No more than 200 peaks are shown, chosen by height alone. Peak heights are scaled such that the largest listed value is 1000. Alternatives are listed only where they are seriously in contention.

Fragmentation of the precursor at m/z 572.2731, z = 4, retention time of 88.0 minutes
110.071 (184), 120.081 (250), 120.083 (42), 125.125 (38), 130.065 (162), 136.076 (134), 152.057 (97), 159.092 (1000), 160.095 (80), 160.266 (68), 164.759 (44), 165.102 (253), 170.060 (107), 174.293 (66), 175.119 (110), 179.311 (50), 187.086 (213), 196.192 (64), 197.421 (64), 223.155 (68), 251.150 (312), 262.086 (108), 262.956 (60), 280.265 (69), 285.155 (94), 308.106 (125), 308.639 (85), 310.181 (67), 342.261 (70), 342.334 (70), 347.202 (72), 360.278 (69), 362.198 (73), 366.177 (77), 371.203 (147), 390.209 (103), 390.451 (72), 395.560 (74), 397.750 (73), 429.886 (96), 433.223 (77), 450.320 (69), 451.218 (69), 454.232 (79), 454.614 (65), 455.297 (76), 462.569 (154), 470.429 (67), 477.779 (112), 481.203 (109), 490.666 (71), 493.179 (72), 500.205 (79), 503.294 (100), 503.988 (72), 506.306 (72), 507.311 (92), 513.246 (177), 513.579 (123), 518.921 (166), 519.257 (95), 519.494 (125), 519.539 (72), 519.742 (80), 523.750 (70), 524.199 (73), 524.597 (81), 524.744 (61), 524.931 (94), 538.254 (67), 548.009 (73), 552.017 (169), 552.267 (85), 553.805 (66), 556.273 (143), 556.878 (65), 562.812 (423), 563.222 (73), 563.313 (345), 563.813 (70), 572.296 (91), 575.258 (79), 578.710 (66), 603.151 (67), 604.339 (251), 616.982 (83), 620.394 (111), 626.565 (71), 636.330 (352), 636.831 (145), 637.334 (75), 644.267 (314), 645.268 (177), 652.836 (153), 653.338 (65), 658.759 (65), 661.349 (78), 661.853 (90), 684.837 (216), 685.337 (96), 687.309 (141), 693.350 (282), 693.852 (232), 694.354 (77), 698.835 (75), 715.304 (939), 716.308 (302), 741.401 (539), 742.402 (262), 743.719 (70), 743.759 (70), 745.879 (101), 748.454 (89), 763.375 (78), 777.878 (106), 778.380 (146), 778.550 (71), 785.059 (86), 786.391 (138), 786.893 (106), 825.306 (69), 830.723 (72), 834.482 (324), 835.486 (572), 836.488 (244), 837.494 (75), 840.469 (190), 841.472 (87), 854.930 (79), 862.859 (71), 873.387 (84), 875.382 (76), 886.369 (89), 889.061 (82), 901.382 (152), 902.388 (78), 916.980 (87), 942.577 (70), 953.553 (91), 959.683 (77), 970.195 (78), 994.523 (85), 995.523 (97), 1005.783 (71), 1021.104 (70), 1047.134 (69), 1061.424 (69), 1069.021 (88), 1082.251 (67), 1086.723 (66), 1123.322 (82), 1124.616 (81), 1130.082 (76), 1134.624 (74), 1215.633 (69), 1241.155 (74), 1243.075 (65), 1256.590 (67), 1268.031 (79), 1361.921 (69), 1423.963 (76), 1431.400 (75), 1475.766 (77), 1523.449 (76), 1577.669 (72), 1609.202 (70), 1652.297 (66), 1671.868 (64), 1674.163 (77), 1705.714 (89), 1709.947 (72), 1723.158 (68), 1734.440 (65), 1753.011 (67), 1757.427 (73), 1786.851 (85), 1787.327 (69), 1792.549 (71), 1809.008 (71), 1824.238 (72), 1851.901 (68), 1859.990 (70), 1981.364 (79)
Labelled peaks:
175.119	y1 +R
390.209	y3 +TN
503.294	y4 +L
604.339	y5 +T
741.401	y6 +H
371.203	y6++
840.469	y7 +V
953.553	y8 +L
1124.616	y10 +GN
562.812	y10++
636.330	y11++ +M[+15.9949]
693.350	y12++ +N
462.569	y12+++
786.391	y13++ +W
524.597	y13+++
251.150	b2 +LH
366.177	b3 +D
481.203	b4 +D
644.267	b5 +Y
715.304	b6 +A
901.382	b7 +W
362.198	y6-H2O++
553.805	y10-H2O++
661.349	y12-CH4SO++
684.837	y12-NH3++
777.878	y13-NH3++
658.759	b11-NH3++
223.155	a2
687.309	a6
873.387	a7
556.273	precursor-CH4SO++++
262.086	int(NM[+15.9949])
285.155	int(GNL)
110.071	imm(H)
136.076	imm(Y)
159.092	imm(W)
160.095	imm(W) M+1
524.931	y13+++ M+1
563.313	y10++ M+1
563.813	y10++ M+2
636.831	y11++ M+1
637.334	y11++ M+2
645.268	b5 M+1
661.853	y12-CH4SO++ M+1
685.337	y12-NH3++ M+1
693.852	y12++ M+1
694.354	y12++ M+2
716.308	b6 M+1
742.402	y6 M+1
778.380	y13-NH3++ M+1
786.893	y13++ M+1
841.472	y7 M+1
902.388	b7 M+1
Candidate peptides:
* LHDDYAWNM[+15.9949]GNLVHTLTNR	almost certain
PTMs: oxidation on M9; Precursor mass error: -0.6 ppm; Bond coverage: 15 of 18; Protein: 1,4-alpha-glucan branching enzyme (CHLRE_10g444700v5, A0A2K3DAR1); Protein positions: 575-593; Taxon: Chlamydomonas reinhardtii; Precursor neutral mass: 2285.063 Da; Stretches of unproven order: L1-H2, G10-N11, T17-N18

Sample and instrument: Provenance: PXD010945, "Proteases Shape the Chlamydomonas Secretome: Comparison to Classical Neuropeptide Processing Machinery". Species of origin: Chlamydomonas reinhardtii. Sample conditions: material: soluble secretome of mating gametes; extract: SDS-PAGE gel slice, tryptic digest. The digestion used trypsin. The spectra were recorded on Orbitrap Fusion.